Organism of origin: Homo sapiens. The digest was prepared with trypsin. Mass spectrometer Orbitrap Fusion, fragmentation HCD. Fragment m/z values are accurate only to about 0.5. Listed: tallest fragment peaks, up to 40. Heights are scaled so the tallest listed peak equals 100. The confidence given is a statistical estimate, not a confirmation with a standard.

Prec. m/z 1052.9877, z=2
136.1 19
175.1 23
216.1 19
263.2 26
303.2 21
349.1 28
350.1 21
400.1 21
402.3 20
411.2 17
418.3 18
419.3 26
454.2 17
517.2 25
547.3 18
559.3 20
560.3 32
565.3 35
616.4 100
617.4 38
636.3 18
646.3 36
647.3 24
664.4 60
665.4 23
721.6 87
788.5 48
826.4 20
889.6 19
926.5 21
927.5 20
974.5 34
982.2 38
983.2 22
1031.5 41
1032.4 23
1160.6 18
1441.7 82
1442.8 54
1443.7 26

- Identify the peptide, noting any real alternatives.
  FDSSQVPANQGWGDGPLSSR (confident)

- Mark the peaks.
  175.1 is y1, 263.2 is b2, 349.1 is y3, 419.3 is b4-H2O, 547.3 is b5-H2O, 559.3 is y5, 565.3 is b5, 616.4 is y6, 617.4 is y6 13C, 636.3 is a6, 646.3 is b6-H2O, 664.4 is b6, 665.4 is b6 13C, 721.6 is y14^2, 788.5 is y8, 974.5 is y9, 1031.5 is y10, 1032.4 is y10 13C, 1441.7 is y14, 1442.8 is y14 13C